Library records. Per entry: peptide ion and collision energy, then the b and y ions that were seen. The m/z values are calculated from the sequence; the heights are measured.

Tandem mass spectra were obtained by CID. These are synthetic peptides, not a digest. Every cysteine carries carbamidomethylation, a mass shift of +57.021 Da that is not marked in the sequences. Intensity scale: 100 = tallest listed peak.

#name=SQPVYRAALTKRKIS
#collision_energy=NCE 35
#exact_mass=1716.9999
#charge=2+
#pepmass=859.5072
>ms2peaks
313.151[5] [b3]
347.229[4] [y3]
401.714[2] [b7²⁺]
412.219[10] [b4]
423.282[1] [y7²⁺]
437.233[1] [b8²⁺]
494.319[2] [y9²⁺]
503.330[19] [y4]
544.298[6] [b10²⁺]
572.370[5] [y10²⁺]
575.282[2] [b5]
608.346[5] [b11²⁺]
631.425[13] [y5]
686.396[34] [b12²⁺]
703.436[8] [y12²⁺]
731.383[13] [b6]
732.473[12] [y6]
750.444[100] [b13²⁺]
751.962[45] [y13²⁺]
802.421[7] [b7]
806.986[94] [b14²⁺]
815.991[50] [y14²⁺]
845.557[9] [y7]
873.458[5] [b8]
916.594[11] [y8]
986.542[13] [b9]
987.631[30] [y9]
1087.589[8] [b10]
1143.732[4] [y10]
1215.684[19] [b11]
1306.795[2] [y11]
1371.786[4] [b12]
1502.917[2] [y13]

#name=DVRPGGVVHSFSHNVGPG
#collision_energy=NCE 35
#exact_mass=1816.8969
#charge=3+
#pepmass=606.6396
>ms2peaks
173.092[4] [y2]
186.106[1] [b3²⁺]
215.103[27] [b2]
230.114[13] [y3]
263.143[1] [b5²⁺]
329.182[4] [y4]
334.162[1] [y7²⁺]
341.188[1] [b7²⁺]
371.204[5] [b3]
390.722[1] [b8²⁺]
443.225[4] [y5]
451.212[1] [y9²⁺]
468.257[2] [b4]
502.767[8] [b10²⁺]
519.741[13] [y10²⁺]
525.278[5] [b5]
569.275[50] [y11²⁺]
576.301[7] [b11²⁺]
580.284[5] [y6]
582.299[30] [b6]
619.817[2] [b12²⁺]
647.320[1] [y13²⁺]
667.316[5] [y7]
681.368[7] [b7]
688.347[9] [b13²⁺]
724.357[4] [y15²⁺]
745.368[43] [b14²⁺]
780.436[28] [b8]
794.903[100] [b15²⁺]
802.408[2] [y16²⁺]
814.384[12] [y8]
823.413[63] [b16²⁺]
871.940[1] [b17²⁺]
901.416[12] [y9]
917.495[3] [b9]
1004.527[1] [b10]
1038.475[2] [y10]
1137.544[1] [y11]
1151.596[1] [b11]
1236.612[1] [y12]
1238.628[1] [b12]
1293.633[1] [y13]
1375.687[1] [b13]

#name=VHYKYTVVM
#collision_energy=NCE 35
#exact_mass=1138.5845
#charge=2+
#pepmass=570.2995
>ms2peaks
237.135[37] [b2]
249.127[18] [y2]
346.182[2] [b5²⁺]
348.195[1] [y3]
370.704[1] [y6²⁺]
396.706[1] [b6²⁺]
400.198[16] [b3]
446.240[14] [b7²⁺]
449.243[1] [y4]
452.236[1] [y7²⁺]
495.774[100] [b8²⁺]
520.765[40] [y8²⁺]
528.293[5] [b4]
612.306[2] [y5]
691.356[4] [b5]
740.401[9] [y6]
792.404[6] [b6]
891.472[37] [b7]
903.464[62] [y7]
990.541[23] [b8]
1040.523[1] [y8]

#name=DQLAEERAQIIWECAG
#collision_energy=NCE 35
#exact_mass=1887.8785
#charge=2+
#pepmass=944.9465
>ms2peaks
307.107[8] [y3]
357.177[3] [b3]
428.214[3] [b4]
436.150[9] [y4]
457.222[4] [b8²⁺]
521.252[1] [b9²⁺]
557.257[4] [b5]
602.301[2] [y10²⁺]
622.229[45] [y5]
634.336[2] [b11²⁺]
686.299[4] [b6]
727.375[6] [b12²⁺]
731.343[3] [y12²⁺]
735.313[35] [y6]
791.897[8] [b13²⁺]
823.404[11] [y14²⁺]
842.400[17] [b7]
848.397[16] [y7]
871.912[22] [b14²⁺]
887.433[29] [y15²⁺]
907.431[85] [b15²⁺]
913.437[33] [b8]
976.456[5] [y8]
1041.496[20] [b9]
1047.493[7] [y9]
1154.580[59] [b10]
1203.594[2] [y10]
1267.664[100] [b11]
1332.636[3] [y11]
1453.743[31] [b12]
1461.679[3] [y12]
1532.716[2] [y13]
1582.786[13] [b13]
1645.800[1] [y14]

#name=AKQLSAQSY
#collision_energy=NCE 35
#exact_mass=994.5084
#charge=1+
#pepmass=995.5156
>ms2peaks
328.198[4] [b3]
397.172[3] [y3]
441.282[14] [b4]
468.209[6] [y4]
528.314[18] [b5]
555.241[3] [y5]
599.351[33] [b6]
668.325[12] [y6]
727.410[68] [b7]
796.384[54] [y7]
814.442[100] [b8]
924.479[1] [y8]

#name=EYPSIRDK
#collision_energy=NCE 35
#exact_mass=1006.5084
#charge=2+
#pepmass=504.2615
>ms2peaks
147.113[1] [y1]
262.140[1] [y2]
266.166[4] [y4²⁺]
293.113[14] [b2]
309.682[1] [y5²⁺]
358.208[93] [y6²⁺]
390.166[1] [b3]
418.241[5] [y3]
431.209[3] [b7²⁺]
439.740[41] [y7²⁺]
477.198[2] [b4]
531.325[3] [y4]
590.282[1] [b5]
618.357[8] [y5]
715.410[100] [y6]
746.383[2] [b6]
861.410[8] [b7]
878.473[1] [y7]

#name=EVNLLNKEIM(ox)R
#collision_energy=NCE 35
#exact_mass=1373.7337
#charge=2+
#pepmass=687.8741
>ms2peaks
229.118[4] [b2]
322.154[8] [y2]
343.161[27] [b3]
346.692[1] [y5²⁺]
403.713[1] [y6²⁺]
435.238[28] [y3]
456.245[30] [b4]
460.255[6] [y7²⁺]
516.797[24] [y8²⁺]
527.301[1] [b9²⁺]
564.281[38] [y4]
569.329[13] [b5]
573.819[91] [y9²⁺]
600.818[2] [b10²⁺]
623.353[61] [y10²⁺]
692.376[4] [y5]
806.419[100] [y6]
811.467[4] [b7]
919.503[79] [y7]
940.510[22] [b8]
1032.587[14] [y8]
1053.594[6] [b9]
1146.630[13] [y9]
1200.629[14] [b10]
1245.698[1] [y10]

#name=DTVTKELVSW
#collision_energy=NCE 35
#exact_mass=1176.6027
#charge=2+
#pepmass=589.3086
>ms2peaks
205.097[93] [y1]
217.082[5] [b2]
273.150[1] [b5²⁺]
292.129[90] [y2]
316.150[9] [b3]
381.213[1] [y6²⁺]
391.198[20] [y3]
417.198[7] [b4]
481.271[19] [y8²⁺]
504.282[8] [y4]
531.795[8] [y9²⁺]
545.293[15] [b5]
633.324[6] [y5]
674.336[11] [b6]
761.419[13] [y6]
787.420[29] [b7]
862.467[24] [y7]
886.488[100] [b8]
961.535[12] [y8]
973.520[67] [b9]
1062.583[1] [y9]

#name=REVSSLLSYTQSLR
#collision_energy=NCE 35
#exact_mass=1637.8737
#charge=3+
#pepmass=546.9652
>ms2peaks
175.119[9] [y1]
188.121[1] [y3²⁺]
193.113[1] [b3²⁺]
236.629[1] [b4²⁺]
252.150[2] [y4²⁺]
280.145[1] [b5²⁺]
286.151[1] [b2]
288.203[22] [y2]
302.674[9] [y5²⁺]
336.687[13] [b6²⁺]
375.235[66] [y3]
384.206[31] [y6²⁺]
385.219[3] [b3]
393.229[70] [b7²⁺]
427.722[52] [y7²⁺]
436.745[74] [b8²⁺]
472.251[3] [b4]
484.264[24] [y8²⁺]
503.294[60] [y4]
518.277[21] [b9²⁺]
559.283[32] [b5]
568.801[41] [b10²⁺]
584.322[1] [y10²⁺]
604.341[100] [y5]
632.830[39] [b11²⁺]
672.367[98] [b6]
676.346[23] [b12²⁺]
677.372[23] [y12²⁺]
732.888[24] [b13²⁺]
767.405[42] [y6]
785.452[51] [b7]
854.437[74] [y7]
872.484[24] [b8]
967.521[4] [y8]
1035.547[8] [b9]
1080.605[1] [y9]
1136.595[2] [b10]
1167.637[1] [y10]
1264.653[1] [b11]
1351.685[1] [b12]

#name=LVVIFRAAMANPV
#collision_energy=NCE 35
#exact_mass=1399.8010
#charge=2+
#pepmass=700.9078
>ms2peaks
213.160[1] [b2]
215.139[36] [y2]
312.228[11] [b3]
329.182[32] [y3]
364.745[1] [b6²⁺]
400.219[15] [y4]
400.263[15] [b7²⁺]
415.221[2] [y8²⁺]
425.312[8] [b4]
501.302[2] [b9²⁺]
531.260[45] [y5]
536.820[10] [b10²⁺]
545.297[4] [y10²⁺]
572.381[6] [b5]
593.842[20] [b11²⁺]
602.297[11] [y6]
642.368[48] [b12²⁺]
644.366[11] [y12²⁺]
673.334[25] [y7]
728.482[6] [b6]
799.519[8] [b7]
829.435[5] [y8]
870.556[71] [b8]
976.503[12] [y9]
1001.596[48] [b9]
1072.634[84] [b10]
1089.587[8] [y10]
1186.677[100] [b11]
1188.656[8] [y11]
1283.729[1] [b12]